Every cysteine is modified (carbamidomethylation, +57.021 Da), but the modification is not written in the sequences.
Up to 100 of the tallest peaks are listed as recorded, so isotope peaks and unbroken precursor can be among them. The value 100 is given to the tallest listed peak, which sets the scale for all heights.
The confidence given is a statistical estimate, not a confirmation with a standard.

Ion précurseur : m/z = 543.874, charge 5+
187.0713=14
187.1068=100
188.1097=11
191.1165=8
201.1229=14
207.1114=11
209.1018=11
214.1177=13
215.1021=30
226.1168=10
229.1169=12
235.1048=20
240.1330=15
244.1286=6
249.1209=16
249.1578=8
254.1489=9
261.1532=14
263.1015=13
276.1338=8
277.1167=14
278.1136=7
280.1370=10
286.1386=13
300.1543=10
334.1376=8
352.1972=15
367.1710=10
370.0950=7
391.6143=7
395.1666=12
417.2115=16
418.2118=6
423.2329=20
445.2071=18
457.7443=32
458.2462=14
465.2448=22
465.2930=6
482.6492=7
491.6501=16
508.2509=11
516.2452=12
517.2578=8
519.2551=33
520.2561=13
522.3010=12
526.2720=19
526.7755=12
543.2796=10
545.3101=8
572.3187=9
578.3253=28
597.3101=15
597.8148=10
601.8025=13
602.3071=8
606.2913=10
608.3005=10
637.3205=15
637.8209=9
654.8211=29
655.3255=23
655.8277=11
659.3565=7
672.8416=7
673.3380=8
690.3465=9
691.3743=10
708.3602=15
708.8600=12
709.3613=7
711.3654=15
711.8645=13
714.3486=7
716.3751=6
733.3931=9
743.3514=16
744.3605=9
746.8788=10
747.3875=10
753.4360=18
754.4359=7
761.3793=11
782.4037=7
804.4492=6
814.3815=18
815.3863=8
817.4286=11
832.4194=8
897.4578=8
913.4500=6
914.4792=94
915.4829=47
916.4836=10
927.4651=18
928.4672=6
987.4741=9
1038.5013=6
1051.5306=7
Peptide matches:
1. EGLYAVEKDFAALDAAHPTGHVTFR, probability 0.99
Mods: none; Bond coverage: 15 of 24; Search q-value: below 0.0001; Taxon: Nitrospira moscoviensis; Measured neutral mass: 2714.334 Da
Fragment annotation: 423.2329 [y3]; 522.3010 [y4]; 659.3565 [y5]; 716.3751 [y6]; 817.4286 [y7]; 914.4792 [y8]; 457.7443 [y8^2]; 1051.5306 [y9]; 526.2720 [y9^2]; 597.3101 [y11^2]; 654.8211 [y12^2]; 711.3654 [y13^2]; 746.8788 [y14^2]; 782.4037 [y15^2]; 913.4500 [y17^2]; 187.0713 [b2]; 300.1543 [b3]; 897.4578 [y8-NH3]; 445.2071 [b4-H2O]; 516.2452 [b5-H2O]; 987.4741 [b9-H2O]; 280.1370 [internal-AAH]; 334.1376 [internal-DFA]; 395.1666 [internal-DAAH]; 458.2462 [y8^2 M+1]; 526.7755 [y9^2 M+1]; 597.8148 [y11^2 M+1]; 655.3255 [y12^2 M+1]; 655.8277 [y12^2 M+2]; 711.8645 [y13^2 M+1]; 915.4829 [y8 M+1]; 916.4836 [y8 M+2]
Likely also present: DVAAAFQLAHELGCK, 3+, precursor 543.94. Ions: 215.1021 [b2]; 286.1386 [b3]; 606.2913 [y5]; 743.3514 [y6]; 814.3815 [y7]; 927.4651 [y8]

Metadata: Taxon: Nitrospira moscoviensis. Experimental condition: run type: fraction series; strain: M-1; genome: NZ_CP011801.1; material: cells; medium: NOB mineral salts medium with nitrite; setting: membrane bioreactor, steady state; extract: soluble protein fraction, high pH reversed-phase fractionated; fraction: high pH fraction 6. The digest was prepared with trypsin. MS instrument: Q Exactive.